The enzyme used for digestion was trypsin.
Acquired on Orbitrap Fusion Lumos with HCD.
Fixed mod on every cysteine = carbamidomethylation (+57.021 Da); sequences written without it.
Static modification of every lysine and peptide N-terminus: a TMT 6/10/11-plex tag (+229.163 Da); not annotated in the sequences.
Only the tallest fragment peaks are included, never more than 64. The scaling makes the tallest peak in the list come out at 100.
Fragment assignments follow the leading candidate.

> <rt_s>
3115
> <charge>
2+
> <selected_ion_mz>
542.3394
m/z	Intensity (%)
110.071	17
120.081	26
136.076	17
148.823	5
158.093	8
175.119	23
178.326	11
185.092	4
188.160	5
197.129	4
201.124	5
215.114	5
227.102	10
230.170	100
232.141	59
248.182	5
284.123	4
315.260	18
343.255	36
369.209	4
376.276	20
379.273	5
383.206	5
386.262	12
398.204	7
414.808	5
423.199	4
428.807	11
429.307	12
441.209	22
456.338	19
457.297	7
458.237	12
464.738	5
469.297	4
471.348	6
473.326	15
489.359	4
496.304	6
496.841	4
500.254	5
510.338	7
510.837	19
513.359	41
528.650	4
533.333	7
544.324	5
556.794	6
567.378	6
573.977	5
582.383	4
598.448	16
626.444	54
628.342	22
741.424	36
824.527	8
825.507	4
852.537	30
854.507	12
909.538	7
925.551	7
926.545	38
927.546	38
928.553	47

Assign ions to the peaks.
m/z 175.119: y1
m/z 232.141: y2
m/z 458.237: y4
m/z 628.342: y6
m/z 741.424: y7
m/z 343.255: b1
m/z 456.338: b2
m/z 513.359: b3
m/z 626.444: b4
m/z 852.537: b6
m/z 158.093: y1-NH3
m/z 215.114: y2-NH3
m/z 441.209: y4-NH3
m/z 315.260: a1
m/z 598.448: a4
m/z 533.333: parent-H2O++
m/z 227.102: int PE
m/z 284.123: int PEG
m/z 230.170: whole tag

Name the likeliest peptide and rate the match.
LIGLPEGR, probability 0.99

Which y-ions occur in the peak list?
y1, y2, y4, y6 and y7.

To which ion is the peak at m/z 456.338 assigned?
The ion at m/z 456.338 is b2, corresponding to the first 2 residues (LI), charge 1+.

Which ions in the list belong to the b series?
b1, b2, b3, b4 and b6.

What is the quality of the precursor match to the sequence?
The calculated m/z equals 542.3398; accordingly, the error equals -0.8 ppm.